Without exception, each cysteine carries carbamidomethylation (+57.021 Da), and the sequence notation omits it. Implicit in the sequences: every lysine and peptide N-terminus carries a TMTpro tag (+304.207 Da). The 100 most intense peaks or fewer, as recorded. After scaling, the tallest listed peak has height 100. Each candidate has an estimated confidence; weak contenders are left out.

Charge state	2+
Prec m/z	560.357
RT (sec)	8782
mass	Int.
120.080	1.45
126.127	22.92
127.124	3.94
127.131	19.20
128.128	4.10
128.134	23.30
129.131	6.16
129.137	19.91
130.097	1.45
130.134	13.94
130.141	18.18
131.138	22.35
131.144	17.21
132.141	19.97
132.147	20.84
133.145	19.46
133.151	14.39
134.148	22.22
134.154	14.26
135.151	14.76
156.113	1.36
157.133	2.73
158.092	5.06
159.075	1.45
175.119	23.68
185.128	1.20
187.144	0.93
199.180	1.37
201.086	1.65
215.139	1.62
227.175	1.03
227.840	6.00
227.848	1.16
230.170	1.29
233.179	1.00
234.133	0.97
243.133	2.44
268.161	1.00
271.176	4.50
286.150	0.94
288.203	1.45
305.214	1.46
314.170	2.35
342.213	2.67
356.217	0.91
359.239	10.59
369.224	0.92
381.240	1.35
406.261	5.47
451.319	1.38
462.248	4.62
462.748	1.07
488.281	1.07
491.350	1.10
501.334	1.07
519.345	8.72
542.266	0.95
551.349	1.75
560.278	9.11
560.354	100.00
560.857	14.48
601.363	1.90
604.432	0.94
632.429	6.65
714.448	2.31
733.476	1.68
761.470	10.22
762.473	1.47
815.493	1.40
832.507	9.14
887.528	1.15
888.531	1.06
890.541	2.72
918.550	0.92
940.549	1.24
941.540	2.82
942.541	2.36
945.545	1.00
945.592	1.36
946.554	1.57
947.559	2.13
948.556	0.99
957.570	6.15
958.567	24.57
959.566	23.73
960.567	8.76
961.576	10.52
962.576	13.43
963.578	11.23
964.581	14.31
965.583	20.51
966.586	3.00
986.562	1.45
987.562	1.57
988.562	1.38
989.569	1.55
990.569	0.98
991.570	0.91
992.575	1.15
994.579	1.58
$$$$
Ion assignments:
m/z 126.127: reporter ion
m/z 127.124: reporter ion
m/z 127.131: reporter ion
m/z 128.128: reporter ion
m/z 128.134: reporter ion
m/z 129.131: reporter ion
m/z 129.137: reporter ion
m/z 130.134: reporter ion
m/z 130.141: reporter ion
m/z 131.138: reporter ion
m/z 131.144: reporter ion
m/z 132.141: reporter ion
m/z 132.147: reporter ion
m/z 133.145: reporter ion
m/z 133.151: reporter ion
m/z 134.148: reporter ion
m/z 134.154: reporter ion
m/z 135.151: reporter ion
m/z 158.092: y1-NH3
m/z 175.119: y1
m/z 271.176: y2-NH3
m/z 288.203: y2
m/z 305.214: cleaved tag
m/z 314.170: internal LEA
m/z 342.213: y3-NH3
m/z 356.217: internal LLE
m/z 359.239: y3
m/z 406.261: b1
m/z 488.281: y4
m/z 491.350: a2
m/z 501.334: b2-H2O
m/z 519.345: b2
m/z 551.349: prec-H2O 2+
m/z 560.354: prec 2+
m/z 560.857: prec 2+ isotope
m/z 601.363: y5
m/z 604.432: a3
m/z 632.429: b3
m/z 714.448: y6
m/z 733.476: a4
m/z 761.470: b4
m/z 762.473: b4 isotope
m/z 832.507: b5
m/z 945.592: b6
Potential peptides:
* TLLEALR (0.60)
* TLLELAR (0.05)
* TILELAR (0.05)

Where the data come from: Taxonomy: Homo sapiens. The study identifies TBK1 phosphorylation targets linked to ALS/FTD by comparing isogenic induced pluripotent stem cell lines with different TBK1 genotypes, both as proliferating stem cells and as induced excitatory neurons. Samples were multiplexed with TMTpro 18-plex labels and analysed by phosphoproteomics normalised to protein abundance. The protein sample was treated with trypsin for digestion. Acquired with HCD fragmentation.